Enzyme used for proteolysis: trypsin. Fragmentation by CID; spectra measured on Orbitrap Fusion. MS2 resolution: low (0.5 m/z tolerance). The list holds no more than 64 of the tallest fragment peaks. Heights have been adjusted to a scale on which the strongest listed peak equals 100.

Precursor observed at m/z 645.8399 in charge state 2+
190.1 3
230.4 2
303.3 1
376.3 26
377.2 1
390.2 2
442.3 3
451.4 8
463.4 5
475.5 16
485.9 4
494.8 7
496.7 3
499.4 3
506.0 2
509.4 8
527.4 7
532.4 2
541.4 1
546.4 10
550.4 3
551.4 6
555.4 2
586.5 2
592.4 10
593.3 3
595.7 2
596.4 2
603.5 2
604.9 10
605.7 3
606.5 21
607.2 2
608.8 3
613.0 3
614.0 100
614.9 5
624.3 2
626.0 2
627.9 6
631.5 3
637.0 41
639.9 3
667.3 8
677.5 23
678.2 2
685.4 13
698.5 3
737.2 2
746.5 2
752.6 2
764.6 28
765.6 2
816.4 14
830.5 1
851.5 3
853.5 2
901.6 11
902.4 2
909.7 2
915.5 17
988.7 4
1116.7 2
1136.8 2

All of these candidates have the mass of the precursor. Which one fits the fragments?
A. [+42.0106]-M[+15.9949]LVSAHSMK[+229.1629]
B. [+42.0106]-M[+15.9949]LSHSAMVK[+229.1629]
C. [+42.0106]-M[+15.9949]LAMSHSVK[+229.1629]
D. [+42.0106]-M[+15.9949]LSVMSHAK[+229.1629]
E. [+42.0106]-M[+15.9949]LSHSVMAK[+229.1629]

B
Matching b and y ions: 7 for A, 18 for B, 10 for C, 10 for D and 14 for E.

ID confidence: very high
Ion assignments:
190.1: b1
376.3: y1
377.2: y1 iso1
390.2: b3
451.4: y6(2+)
475.5: y2
494.8: y7(2+)
499.4: a4
509.4: b4-H2O
527.4: b4
551.4: y8(2+)
596.4: b5-H2O
606.5: y3
637.0: prec-H2O(2+)
667.3: b6-H2O
677.5: y4
685.4: b6
746.5: y5-H2O
764.6: y5
765.6: y5 iso1
816.4: b7
901.6: y6
902.4: y6 iso1
915.5: b8
988.7: y7